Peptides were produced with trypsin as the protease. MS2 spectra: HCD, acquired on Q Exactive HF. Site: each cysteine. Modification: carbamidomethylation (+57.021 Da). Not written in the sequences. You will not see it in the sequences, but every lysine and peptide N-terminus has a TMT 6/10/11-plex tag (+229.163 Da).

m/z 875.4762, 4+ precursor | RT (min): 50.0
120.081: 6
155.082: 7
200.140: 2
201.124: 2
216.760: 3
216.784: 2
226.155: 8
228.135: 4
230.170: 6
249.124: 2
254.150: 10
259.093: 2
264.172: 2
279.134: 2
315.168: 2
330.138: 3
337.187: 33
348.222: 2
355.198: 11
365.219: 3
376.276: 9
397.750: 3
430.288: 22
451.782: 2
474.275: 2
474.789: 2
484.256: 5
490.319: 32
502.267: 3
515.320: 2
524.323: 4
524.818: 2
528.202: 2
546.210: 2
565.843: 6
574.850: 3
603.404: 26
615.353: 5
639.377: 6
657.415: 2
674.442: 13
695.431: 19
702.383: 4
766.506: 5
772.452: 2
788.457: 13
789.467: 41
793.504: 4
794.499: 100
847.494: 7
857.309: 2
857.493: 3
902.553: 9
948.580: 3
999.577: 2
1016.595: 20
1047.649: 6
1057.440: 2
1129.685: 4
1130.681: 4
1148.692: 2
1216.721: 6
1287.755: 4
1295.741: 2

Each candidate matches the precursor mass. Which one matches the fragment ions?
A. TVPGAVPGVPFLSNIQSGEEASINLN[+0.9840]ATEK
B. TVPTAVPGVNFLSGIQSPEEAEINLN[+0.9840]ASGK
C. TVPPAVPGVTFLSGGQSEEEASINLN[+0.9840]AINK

Option: C; peptide: TVPPAVPGVTFLSGGQSEEEASINLN[+0.9840]AINK. The counts of b and y ions that match are 2 for A, 2 for B and 17 for C.

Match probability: 99%
Matched peaks:
imm(F): 120.081
PG internal: 155.082
IN-CO internal: 200.140
VT internal: 201.124
IN internal: 228.135
intact tag: 230.170
TF internal: 249.124
VPG internal: 254.150
EE internal: 259.093
SIN internal: 315.168
PGVT internal: 355.198
VPPA internal: 365.219
y1: 376.276
b2: 430.288
y6++: 451.782
y2: 490.319
PGVTF internal: 502.267
y3: 603.404
PGVTFL internal: 615.353
y4-NH3: 657.415
y4: 674.442
b5: 695.431
a6: 766.506
y5: 789.467
b6: 794.499
y6: 902.553
b8: 948.580
y7-NH3: 999.577
y7: 1016.595
b9: 1047.649
y8: 1129.685
b10-H2O: 1130.681
b10: 1148.692
y9: 1216.721
y10: 1287.755